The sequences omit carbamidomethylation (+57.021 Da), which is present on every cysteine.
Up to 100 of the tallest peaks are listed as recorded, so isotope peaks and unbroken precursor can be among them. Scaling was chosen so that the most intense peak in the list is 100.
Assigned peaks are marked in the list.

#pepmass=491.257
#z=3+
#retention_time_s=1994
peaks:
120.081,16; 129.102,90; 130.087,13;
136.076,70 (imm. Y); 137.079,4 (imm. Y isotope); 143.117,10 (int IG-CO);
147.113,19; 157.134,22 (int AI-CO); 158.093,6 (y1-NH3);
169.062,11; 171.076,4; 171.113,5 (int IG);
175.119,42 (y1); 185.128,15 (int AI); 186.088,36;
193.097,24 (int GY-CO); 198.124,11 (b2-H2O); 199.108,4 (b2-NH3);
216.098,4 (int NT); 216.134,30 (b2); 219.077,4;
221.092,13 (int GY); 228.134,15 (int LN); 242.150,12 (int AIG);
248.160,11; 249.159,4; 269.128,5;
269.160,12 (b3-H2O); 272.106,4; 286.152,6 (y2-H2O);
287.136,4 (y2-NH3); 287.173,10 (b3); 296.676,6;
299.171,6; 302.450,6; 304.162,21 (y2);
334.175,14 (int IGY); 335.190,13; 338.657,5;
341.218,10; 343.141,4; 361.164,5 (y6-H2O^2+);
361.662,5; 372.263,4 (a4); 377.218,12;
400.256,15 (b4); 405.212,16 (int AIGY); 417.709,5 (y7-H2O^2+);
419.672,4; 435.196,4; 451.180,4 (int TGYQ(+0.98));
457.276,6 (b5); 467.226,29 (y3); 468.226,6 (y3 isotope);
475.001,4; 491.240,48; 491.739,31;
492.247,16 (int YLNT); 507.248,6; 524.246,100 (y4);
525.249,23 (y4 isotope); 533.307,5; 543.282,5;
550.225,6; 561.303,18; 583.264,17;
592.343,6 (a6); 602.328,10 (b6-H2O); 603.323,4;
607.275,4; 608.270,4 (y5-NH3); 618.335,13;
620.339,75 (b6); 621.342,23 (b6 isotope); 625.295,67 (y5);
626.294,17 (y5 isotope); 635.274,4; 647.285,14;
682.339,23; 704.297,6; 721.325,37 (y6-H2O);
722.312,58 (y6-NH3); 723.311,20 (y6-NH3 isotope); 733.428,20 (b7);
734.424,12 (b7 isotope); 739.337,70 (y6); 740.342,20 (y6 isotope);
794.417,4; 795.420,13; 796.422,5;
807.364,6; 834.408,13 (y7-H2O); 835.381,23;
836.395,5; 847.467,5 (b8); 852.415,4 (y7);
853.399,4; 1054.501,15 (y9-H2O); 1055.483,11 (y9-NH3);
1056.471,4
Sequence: SKAIGYLNTGYQ(+0.98)R (very strong)
Modifications: deamidation on Q12 | Chemical formula: C65H102N18O21 | Calculated monoisotopic mass: 1470.7467 Da | Intensity explained: 66% | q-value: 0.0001 | Taxon: Homo sapiens | Precursor neutral mass: 1470.749 Da

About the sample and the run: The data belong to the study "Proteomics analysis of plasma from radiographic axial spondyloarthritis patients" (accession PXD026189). The origin of the sample is Homo sapiens. Experimental condition: material: depleted plasma; treatment: adalimumab; clinical group: axial spondyloarthritis, responder. Protease used: trypsin. The mass spectrometer used for acquisition was Q Exactive HF.